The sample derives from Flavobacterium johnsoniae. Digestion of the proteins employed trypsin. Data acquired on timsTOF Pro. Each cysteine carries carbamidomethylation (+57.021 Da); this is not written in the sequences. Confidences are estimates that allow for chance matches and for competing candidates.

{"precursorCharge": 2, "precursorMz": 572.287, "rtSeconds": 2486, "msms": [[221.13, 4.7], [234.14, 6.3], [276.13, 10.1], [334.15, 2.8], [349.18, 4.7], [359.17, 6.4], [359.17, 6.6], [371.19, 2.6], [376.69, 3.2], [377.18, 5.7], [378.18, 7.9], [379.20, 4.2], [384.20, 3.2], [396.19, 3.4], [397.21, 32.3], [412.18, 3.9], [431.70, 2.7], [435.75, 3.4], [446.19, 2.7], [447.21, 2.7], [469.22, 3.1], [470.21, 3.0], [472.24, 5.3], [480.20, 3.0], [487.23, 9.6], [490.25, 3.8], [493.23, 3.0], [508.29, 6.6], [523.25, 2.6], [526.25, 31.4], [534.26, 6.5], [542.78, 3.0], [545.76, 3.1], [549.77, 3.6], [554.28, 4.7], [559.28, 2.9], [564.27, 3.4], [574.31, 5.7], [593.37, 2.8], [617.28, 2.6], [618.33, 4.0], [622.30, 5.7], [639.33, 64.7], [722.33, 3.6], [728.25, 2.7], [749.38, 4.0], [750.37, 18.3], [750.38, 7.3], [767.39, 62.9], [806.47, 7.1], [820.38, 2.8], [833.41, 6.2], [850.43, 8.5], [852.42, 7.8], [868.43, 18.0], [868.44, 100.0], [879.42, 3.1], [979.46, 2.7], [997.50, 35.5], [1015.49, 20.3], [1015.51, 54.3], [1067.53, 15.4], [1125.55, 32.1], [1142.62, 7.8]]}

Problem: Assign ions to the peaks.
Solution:
* 234.14 = y2 +SK
* 397.21 = y3 +Y
* 526.25 = y4 +E
* 639.33 = y5 +L
* 767.39 = y6 +Q
* 384.20 = y6 2+
* 868.44 = y7 +T
* 1015.51 = y8 +F
* 276.13 = b3 +GAF
* 377.18 = b4 +T
* 379.20 = y3-H2O
* 749.38 = y6-H2O
* 750.37 = y6-NH3
* 850.43 = y7-H2O
* 997.50 = y8-H2O
* 359.17 = b4-H2O
* 487.23 = b5-H2O
* 371.19 = internal-QLE
* 472.24 = internal-TQLE

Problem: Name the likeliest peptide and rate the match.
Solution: GAFTQLEYSK
Match confidence: confident
Other contenders: nothing close

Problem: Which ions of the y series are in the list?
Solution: y2, y3, y4, y5, y6, y7 and y8.

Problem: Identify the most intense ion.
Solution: m/z 868.44 represents y7, namely the last 7 residues (TQLEYSK), charge 1+.

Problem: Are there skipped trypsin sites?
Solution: No missed cleavages.